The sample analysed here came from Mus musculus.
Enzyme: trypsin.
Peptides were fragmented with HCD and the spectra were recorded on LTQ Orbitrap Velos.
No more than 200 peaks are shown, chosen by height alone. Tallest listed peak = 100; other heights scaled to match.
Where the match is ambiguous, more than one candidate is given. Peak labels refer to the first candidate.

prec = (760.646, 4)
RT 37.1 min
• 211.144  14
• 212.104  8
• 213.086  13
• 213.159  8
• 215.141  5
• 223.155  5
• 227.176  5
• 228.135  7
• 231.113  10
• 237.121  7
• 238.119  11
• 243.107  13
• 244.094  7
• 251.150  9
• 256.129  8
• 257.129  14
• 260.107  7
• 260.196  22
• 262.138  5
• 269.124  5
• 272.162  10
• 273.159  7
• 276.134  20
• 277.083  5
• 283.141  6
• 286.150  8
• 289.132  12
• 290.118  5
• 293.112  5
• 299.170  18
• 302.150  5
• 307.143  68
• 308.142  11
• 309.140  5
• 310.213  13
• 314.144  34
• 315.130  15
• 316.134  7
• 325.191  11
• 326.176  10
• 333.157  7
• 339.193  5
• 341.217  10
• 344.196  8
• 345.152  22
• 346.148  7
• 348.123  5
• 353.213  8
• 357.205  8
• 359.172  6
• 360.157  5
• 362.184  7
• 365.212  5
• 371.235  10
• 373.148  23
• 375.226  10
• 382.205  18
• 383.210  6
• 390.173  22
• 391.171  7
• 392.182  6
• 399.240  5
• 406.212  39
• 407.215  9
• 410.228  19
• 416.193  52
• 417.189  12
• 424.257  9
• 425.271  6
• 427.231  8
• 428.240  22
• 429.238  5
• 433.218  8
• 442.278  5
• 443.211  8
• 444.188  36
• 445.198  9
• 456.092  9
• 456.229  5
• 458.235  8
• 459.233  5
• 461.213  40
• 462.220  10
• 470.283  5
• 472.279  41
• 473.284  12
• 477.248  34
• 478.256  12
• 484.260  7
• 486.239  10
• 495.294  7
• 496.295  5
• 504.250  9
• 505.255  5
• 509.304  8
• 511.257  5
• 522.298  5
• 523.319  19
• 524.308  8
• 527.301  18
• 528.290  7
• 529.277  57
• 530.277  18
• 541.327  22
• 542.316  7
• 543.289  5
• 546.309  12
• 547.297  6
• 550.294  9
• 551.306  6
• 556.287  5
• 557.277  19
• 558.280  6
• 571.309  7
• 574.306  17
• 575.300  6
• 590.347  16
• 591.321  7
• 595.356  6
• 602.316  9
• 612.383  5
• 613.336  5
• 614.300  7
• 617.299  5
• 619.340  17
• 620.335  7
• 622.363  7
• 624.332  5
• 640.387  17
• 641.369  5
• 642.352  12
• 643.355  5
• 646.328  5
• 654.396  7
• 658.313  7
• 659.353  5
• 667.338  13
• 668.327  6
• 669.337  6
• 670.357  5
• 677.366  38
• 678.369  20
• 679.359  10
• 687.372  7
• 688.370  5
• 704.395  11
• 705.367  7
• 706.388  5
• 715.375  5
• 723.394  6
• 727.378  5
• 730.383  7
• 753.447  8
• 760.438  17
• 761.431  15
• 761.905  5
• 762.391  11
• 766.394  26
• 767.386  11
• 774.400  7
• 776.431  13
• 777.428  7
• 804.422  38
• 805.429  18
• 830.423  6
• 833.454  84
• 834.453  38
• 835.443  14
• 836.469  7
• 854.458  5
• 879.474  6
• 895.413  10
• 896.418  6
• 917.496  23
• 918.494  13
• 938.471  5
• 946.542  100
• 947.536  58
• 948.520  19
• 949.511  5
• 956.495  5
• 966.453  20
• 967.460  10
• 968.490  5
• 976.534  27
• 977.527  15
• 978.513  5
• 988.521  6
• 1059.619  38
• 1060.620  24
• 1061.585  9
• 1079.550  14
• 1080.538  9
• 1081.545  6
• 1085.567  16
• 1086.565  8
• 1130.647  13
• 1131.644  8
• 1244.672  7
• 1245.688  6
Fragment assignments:
a_2+	223.155
b_2+	251.150
y_2+	262.138
b_3-H2O+	362.184
y_3+	375.226
b_5+	550.294
y_5+	667.338
y_6+	766.394
y_7+	879.474
b_8+	895.413
b_8+ M+1	896.418
b_17-H2O++	938.471
b_9+	966.453
b_9+ M+1	967.460
y_8+	976.534
b_10+	1079.550
Best match: HLEGLSEEAIM[+15.9949]ELNLPTGIPIVYELDK, probability 0.90
Mods: oxidation on M11
Chemical formula: C136H219N31O45S
Calculated mass: 3038.5522 Da
Cleavages seen: 11 of 26
Protein: Phosphoglycerate mutase 1 (Pgam1, Q9DBJ1)
Observed mass: 3038.555 Da
Probably mixed in: FGANAILGVSLAVC[+57.0215]K (2+, m/z 760.42): b_3+ 276.134, y_2+ 307.143, y_3+ 406.212, b_5+ 461.213, y_4+ 477.248, y_6+ 677.366, y_7+ 776.431, y_8+ 833.454, y_9+ 946.542, y_10+ 1059.619